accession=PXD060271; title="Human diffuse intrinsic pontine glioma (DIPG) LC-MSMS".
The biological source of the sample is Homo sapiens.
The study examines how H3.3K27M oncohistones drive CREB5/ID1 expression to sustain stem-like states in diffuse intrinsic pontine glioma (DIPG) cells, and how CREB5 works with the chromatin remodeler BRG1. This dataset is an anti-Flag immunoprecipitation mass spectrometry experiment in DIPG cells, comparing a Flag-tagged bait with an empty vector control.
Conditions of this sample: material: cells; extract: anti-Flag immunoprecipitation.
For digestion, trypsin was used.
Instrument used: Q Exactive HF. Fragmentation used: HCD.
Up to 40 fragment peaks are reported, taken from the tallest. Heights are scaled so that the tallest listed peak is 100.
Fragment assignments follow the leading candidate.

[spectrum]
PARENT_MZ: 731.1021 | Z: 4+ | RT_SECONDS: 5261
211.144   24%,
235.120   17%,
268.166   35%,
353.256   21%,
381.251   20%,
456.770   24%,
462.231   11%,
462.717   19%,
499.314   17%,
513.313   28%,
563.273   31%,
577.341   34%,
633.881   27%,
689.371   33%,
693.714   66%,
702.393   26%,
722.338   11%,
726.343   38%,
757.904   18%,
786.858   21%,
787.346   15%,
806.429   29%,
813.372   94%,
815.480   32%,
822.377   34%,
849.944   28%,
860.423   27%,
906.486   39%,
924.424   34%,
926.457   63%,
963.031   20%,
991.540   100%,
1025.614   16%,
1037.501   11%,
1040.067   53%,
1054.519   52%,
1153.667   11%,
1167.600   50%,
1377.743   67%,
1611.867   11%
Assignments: 462.717 [y7²⁺], 722.338 [b12²⁺], 786.858 [b13²⁺], 813.372 [b14-H2O²⁺], 822.377 [b14²⁺], 860.423 [y7-CH4SO], 924.424 [y7], 1037.501 [y8]
Proposed sequence: DQHDTFFLRDPAEALQLPM(+15.99)DYVQR - tentative, 60%
Neutral mass: 2920.379 Da